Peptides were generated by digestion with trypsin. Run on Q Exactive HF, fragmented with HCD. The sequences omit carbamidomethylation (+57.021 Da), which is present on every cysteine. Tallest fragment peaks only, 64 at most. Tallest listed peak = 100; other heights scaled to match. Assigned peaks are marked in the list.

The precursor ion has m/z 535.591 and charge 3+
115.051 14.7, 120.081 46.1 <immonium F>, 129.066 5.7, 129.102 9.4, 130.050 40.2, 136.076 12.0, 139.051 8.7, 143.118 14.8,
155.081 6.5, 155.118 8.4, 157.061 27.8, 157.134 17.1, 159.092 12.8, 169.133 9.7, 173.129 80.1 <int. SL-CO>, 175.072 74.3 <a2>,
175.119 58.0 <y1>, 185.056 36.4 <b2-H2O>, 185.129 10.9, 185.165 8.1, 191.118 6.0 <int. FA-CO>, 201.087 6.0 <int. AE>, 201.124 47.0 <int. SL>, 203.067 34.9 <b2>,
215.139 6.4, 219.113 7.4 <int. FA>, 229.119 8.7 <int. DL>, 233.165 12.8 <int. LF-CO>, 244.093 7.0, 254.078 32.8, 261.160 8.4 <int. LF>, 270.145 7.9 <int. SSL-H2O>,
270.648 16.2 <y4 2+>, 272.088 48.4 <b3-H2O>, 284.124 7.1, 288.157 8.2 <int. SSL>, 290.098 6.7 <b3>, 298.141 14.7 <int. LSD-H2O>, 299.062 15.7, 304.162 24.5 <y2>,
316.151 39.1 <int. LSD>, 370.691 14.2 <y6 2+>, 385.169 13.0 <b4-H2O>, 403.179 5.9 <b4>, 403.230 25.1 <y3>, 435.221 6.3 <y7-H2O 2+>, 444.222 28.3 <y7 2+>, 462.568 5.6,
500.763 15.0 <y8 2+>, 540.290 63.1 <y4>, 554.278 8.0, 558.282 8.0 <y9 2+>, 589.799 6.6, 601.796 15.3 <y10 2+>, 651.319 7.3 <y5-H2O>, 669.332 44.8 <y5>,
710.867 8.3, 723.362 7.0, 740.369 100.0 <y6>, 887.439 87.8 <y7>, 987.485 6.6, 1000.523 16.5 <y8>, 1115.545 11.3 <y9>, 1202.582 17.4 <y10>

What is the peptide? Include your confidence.
DSSLSDLFAEHVER (prob. 0.99)

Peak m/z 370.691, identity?
At m/z 370.691: y6 2+, corresponding to the last 6 residues (AEHVER), charge 2+.

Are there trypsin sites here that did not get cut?
There are none.

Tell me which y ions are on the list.
y1, y2, y3, y4, y5, y6, y7, y8, y9 and y10.

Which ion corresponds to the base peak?
m/z 740.369 is assigned as y6, that is, the last 6 residues (AEHVER), charge 1+.